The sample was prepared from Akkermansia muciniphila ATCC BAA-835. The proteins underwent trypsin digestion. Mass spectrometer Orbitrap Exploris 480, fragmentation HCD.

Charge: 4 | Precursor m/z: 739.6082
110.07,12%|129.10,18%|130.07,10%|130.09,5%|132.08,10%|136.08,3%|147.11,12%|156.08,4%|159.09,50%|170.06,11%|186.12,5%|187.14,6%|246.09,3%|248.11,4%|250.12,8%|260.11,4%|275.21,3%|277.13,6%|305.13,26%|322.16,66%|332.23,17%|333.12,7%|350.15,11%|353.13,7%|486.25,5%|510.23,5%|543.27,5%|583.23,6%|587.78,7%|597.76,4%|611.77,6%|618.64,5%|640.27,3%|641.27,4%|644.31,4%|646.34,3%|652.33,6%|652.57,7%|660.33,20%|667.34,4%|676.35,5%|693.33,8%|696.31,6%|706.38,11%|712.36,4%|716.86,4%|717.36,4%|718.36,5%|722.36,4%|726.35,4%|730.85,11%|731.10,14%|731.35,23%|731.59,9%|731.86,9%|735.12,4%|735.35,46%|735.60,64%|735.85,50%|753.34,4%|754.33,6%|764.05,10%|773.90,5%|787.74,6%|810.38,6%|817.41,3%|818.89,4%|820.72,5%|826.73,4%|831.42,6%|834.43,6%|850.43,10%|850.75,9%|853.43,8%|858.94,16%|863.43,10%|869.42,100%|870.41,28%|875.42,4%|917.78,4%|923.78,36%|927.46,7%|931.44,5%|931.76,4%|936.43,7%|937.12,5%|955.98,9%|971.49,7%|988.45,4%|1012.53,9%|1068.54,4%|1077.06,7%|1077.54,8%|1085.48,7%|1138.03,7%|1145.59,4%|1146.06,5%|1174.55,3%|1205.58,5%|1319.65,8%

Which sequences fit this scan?
1) WYGGMAHELGHGLNLPHNHQTASDGKK (confidence 99%)

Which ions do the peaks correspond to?
110.07: H immonium; 129.10: y1-H2O+; 130.09: y1-NH3+; 136.08: Y immonium; 147.11: y1+; 159.09: W immonium; 186.12: int GK; 246.09: int GGM; 260.11: int GMA; 275.21: y2+; 322.16: a2+; 332.23: y3+; 350.15: b2+; 486.25: y9++; 543.27: y10++; 618.64: y17+++; 652.33: y25++++; 660.33: y12++; 696.31: b13-H2O++; 706.38: y7+; 716.86: y13++; 717.36: y13++ M+1; 718.36: y20+++; 735.35: parent-NH3++++; 735.60: parent-NH3++++ M+1; 735.85: parent-NH3++++ M+2; 753.34: b14-H2O++; 764.05: y21+++; 773.90: y14++; 787.74: y22+++; 810.38: b15-NH3++; 817.41: y8-NH3+; 818.89: b15++; 831.42: y23+++; 834.43: y8+; 850.43: y24+++; 858.94: y16++; 869.42: y25+++; 875.42: b24+++; 923.78: y26+++; 927.46: y17++; 937.12: b26+++; 955.98: y18++; 971.49: y9+; 1012.53: y19++; 1068.54: y20-NH3++; 1077.06: y20++; 1145.59: y21++; 1205.58: y11-NH3+; 1319.65: y12+